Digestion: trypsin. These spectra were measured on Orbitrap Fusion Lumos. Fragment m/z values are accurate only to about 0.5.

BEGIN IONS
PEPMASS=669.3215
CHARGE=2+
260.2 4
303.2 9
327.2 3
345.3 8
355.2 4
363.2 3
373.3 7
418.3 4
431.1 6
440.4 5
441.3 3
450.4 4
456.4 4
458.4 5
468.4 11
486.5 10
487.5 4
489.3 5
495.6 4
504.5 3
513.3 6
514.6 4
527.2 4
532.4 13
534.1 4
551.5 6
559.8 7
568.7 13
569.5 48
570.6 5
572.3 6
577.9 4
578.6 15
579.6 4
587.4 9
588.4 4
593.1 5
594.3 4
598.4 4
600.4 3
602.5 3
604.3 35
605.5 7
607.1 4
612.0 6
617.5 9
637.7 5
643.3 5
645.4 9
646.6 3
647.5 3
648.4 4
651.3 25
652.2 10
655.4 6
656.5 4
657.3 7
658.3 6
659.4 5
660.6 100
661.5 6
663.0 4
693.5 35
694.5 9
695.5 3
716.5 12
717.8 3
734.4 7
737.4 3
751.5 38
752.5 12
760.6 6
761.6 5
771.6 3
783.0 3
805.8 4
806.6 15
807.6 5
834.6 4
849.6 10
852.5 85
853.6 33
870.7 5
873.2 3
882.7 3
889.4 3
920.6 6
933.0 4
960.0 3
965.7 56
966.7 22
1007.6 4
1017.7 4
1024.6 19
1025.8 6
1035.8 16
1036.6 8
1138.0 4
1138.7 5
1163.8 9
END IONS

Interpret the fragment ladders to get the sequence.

For the precursor at m/z 669.3215 in charge state 2+, the neutral mass is 1336.628 Da.

The y-ion series, read from the C-terminus, with a start of 19.018 (water plus a proton):
y2 303.2: +284.2 = possibly F + H, or H + M(+15.99), or K/Q + R
y3 418.3: +115.1 = D
y4 489.3: +71.0 = A
y5 604.3: +115.0 = D
y6 751.5: +147.2 = F
y7 852.5: +101.0 = T
y8 965.7: +113.2 = L/I
From the final y ion to the whole peptide (MH+): 371.9 = perhaps W + W

From the N-terminus, the b series, with one proton (1.007) as its origin:
b? 260.2: +259.2 = possibly C(+57.02) + V, or K/Q + M
b? 373.3: +113.1 = L/I
b? 486.5: +113.2 = L/I
b? 849.6: +363.1 = a stretch that the mass alone does not identify
b? 920.6: +71.0 = A
b? 1035.8: +115.2 = D
b? 1163.8: +128.0 = K/Q
What is left from the last b ion to MH+ less water: 155.8 = R

From these steps alone: [gap 259.2]LLTFDAD(K/Q)R. L stands for leucine or isoleucine, which have the same mass.

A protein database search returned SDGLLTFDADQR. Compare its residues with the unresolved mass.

SDG accounts for the 259.2 gap (calc. 259.080).
Whole peptide: calculated 1336.626 Da, measured 1336.628.

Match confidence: 99%
Fragment matches:
ion	m/z
precursor-H2O++	660.6
y7+	852.5
y8+	965.7
b6-H2O+	569.5
y6+	751.5
y5+	604.3
y7+ iso1	853.6
y8+ iso1	966.7
b10+	1035.8
y10++	568.7
b7-H2O+	716.5
y6+ iso1	752.5
b5-H2O+	468.4
b8+	849.6
b5+	486.5
b6+ or y5-NH3+	587.4
y2+	303.2
b11+	1163.8
b10+ iso1	1036.6
a4+	345.3
b4+	373.3
y5+ iso1	605.5
b9+	920.6
b6-H2O+ iso1	570.6
y4+	489.3
a5+	458.4
b3+	260.2
b5+ iso1	487.5
y3+	418.3